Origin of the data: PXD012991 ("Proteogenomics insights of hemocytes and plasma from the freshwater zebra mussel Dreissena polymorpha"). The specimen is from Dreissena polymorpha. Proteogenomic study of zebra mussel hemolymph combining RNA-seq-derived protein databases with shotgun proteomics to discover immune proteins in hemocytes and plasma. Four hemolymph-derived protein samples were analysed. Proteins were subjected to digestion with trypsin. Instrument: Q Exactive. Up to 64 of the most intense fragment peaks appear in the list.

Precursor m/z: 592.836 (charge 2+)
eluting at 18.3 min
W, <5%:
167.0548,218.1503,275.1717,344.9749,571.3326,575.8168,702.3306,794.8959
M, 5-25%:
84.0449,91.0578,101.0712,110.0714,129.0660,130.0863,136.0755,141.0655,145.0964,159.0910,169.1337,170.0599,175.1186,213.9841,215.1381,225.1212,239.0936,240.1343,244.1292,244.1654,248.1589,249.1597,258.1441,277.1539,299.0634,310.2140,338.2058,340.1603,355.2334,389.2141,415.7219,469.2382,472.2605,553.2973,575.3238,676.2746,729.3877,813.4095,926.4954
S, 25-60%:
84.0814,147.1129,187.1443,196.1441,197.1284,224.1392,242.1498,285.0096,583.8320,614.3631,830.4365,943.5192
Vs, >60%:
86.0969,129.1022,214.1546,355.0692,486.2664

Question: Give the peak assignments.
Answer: 86.10 is L/I immonium | 486.27 is y4 | 129.10 is y1-H2O | 214.15 is a2 | 197.13 is int IT-H2O | 830.44 is y7 | 224.14 is b2-H2O | 84.08 is K-NH3 immonium | 943.52 is y8 | 614.36 is y5 | 242.15 is b2 | 187.14 is int IT-CO | 147.11 is y1 | 583.83 is precursor-H2O^2 | 729.39 is y6 | 130.09 is y1-NH3 | 469.24 is y4-NH3 | 101.07 is a1 | 84.04 is Q-NH3 immonium | 258.14 is y2-NH3 | 553.30 is b5-H2O | 215.14 is int IT | 355.23 is b3 | 244.13 is int DK | 926.50 is y8-NH3 | 813.41 is y7-NH3 | 340.16 is int PNQ | 415.72 is y7^2 | 472.26 is y8^2 | 338.21 is b3-NH3 | 225.12 is b2-NH3 | 389.21 is y3 | 275.17 is y2

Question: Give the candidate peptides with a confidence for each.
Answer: QLITDKPNQK
Certainty: very high